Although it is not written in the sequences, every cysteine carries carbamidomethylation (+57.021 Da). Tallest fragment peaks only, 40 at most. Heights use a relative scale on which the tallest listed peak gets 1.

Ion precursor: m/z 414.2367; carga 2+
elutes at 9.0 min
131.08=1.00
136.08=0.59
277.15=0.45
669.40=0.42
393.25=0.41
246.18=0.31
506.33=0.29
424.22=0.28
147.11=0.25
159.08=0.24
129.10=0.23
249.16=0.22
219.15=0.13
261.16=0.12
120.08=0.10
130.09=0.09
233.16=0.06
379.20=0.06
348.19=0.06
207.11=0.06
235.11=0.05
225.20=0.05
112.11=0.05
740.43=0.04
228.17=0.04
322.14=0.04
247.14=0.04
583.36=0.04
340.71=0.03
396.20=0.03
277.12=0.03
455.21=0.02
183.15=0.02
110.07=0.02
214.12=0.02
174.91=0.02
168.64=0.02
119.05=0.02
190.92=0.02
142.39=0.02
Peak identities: 147.11 y1, 246.18 y2, 393.25 y3, 506.33 y4, 669.40 y5, 740.43 y6, 159.08 b2, 322.14 b3, 129.10 y1-H2O, 130.09 y1-NH3, 228.17 y2-H2O, 131.08 a2, 207.11 internal AY-CO, 219.15 internal FV-CO, 233.16 internal LF-CO, 235.11 internal AY, 247.14 internal FV, 249.16 internal YL-CO, 261.16 internal LF, 277.15 internal YL, 348.19 internal AYL, 424.22 internal YLF, 120.08 F immonium, 136.08 Y immonium
Suggested sequence: SAYLFVK
P(correct): 99%
PTMs: none
Theoretical neutral mass: 826.4589 Da
Bonds covered: 6 of 6
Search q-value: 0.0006
Measured neutral mass: 826.459 Da
Stretches of unproven order: none

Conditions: Digestion of the proteins employed trypsin. Mass spectrometer used: Orbitrap Fusion Lumos.